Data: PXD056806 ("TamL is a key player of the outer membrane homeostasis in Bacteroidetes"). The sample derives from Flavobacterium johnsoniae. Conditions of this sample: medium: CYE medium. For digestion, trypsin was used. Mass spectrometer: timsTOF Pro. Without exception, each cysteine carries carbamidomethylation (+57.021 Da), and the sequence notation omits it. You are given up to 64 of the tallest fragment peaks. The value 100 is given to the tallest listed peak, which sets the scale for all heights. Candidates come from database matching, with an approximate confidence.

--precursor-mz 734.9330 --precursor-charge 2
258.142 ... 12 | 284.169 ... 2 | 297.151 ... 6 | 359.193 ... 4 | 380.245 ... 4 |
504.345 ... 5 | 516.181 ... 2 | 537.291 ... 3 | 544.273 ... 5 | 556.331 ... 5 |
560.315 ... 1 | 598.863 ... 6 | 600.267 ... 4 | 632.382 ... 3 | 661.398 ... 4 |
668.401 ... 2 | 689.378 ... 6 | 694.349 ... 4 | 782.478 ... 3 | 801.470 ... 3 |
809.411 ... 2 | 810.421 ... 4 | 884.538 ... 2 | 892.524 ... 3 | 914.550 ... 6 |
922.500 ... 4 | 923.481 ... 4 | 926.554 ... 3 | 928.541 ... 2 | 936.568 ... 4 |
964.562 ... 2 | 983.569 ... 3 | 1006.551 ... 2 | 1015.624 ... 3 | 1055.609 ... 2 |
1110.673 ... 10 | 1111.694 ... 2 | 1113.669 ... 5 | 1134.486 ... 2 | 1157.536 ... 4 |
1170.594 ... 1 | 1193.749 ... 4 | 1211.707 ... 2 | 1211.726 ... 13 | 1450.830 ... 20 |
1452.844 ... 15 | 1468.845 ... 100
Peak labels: y2 284.169 | y4 560.315 | y6 801.470 | y7 914.550 | y9 1110.673 | y10 1211.707 | b2 258.142 | b3 359.193 | b6 668.401 | y11-H2O++ 661.398 | b8-NH3 892.524 | precursor 1468.845
Candidate peptides: {"EKTPVLLQYLHK": "99%"}
Modifications: none; Mass error: +4.4 ppm; Intensity explained: 49%; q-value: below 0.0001; Residues whose order the peaks leave open: E1-K2, P4-V5, L7-Q8, Y9-L10, H11-K12